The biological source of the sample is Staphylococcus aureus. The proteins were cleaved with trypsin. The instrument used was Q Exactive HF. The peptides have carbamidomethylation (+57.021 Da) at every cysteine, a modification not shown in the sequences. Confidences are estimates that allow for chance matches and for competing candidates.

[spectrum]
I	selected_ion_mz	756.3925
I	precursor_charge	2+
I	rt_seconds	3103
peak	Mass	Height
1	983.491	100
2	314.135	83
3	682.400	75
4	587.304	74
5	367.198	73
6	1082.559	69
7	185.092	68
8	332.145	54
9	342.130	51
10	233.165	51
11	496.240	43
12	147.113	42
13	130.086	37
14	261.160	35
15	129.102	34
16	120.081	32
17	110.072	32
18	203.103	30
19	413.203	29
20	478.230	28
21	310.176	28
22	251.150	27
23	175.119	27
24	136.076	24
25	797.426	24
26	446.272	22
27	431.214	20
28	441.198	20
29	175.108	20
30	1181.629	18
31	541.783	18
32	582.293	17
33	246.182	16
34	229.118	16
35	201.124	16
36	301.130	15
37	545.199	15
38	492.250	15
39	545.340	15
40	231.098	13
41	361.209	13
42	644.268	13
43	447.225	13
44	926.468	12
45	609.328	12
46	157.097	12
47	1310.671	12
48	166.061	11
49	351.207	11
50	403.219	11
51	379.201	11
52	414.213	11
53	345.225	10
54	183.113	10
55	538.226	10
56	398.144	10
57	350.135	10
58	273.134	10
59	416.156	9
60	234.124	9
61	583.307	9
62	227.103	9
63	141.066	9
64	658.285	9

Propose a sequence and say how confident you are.
TTEVVGENHVTGIR
Confidence: almost certain, 99%

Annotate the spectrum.
175.119 y1 | 345.225 y3 | 446.272 y4 | 545.340 y5 | 682.400 y6 | 203.103 b2 | 332.145 b3 | 431.214 b4 | 587.304 b6 | 185.092 b2-H2O | 314.135 b3-H2O | 413.203 b4-H2O | 175.108 a2 | 403.219 a4 | 110.072 immonium H